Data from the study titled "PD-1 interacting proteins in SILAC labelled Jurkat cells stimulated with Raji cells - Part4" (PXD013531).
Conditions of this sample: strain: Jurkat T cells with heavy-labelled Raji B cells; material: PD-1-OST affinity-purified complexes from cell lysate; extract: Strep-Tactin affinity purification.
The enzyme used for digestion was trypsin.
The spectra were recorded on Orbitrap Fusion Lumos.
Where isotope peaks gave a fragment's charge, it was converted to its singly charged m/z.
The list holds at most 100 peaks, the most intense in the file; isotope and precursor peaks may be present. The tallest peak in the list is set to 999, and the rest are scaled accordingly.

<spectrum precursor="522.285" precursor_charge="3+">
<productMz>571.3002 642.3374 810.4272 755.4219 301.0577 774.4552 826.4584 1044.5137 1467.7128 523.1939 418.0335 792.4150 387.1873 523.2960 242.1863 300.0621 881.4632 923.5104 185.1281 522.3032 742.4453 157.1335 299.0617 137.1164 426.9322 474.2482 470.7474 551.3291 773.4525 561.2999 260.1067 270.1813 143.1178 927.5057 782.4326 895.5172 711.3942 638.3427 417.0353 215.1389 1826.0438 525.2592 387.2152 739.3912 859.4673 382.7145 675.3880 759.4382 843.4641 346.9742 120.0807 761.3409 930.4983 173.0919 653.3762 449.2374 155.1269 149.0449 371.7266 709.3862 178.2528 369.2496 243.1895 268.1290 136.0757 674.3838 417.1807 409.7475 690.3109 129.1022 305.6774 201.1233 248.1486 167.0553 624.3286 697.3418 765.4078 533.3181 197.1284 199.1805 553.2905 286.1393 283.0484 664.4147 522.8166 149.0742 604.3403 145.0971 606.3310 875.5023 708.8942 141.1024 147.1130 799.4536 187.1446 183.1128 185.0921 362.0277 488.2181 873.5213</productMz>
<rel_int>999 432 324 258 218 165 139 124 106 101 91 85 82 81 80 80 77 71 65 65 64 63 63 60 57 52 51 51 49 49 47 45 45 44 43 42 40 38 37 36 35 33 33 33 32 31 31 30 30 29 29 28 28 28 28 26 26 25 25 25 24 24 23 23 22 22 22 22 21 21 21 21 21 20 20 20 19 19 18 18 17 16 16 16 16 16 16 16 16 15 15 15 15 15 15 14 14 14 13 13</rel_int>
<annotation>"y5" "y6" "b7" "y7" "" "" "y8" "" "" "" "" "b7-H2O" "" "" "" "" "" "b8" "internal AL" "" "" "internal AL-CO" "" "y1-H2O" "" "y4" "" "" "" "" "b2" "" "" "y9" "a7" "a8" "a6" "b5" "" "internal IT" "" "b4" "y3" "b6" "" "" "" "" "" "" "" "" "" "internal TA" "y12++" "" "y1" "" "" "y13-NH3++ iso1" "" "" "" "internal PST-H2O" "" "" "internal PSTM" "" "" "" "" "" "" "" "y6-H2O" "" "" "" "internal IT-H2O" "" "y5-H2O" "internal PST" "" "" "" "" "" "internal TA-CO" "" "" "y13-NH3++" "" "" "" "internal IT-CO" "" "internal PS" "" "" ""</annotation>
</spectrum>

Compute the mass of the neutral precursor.
The neutral mass is 1563.833 Da, from (m/z − 1.00728) × 3.

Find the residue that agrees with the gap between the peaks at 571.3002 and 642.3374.
For a gap of 71.0372, the match is alanine (A), with residue mass 71.0371.

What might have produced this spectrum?
MQK(+8.01)EITALAPSTMK(+8.01) - 99%

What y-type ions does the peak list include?
y1, y3, y4, y5, y6, y7, y8, y9 and y12.

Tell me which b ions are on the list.
b2, b4, b5, b6, b7 and b8.

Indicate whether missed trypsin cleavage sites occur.
It has none.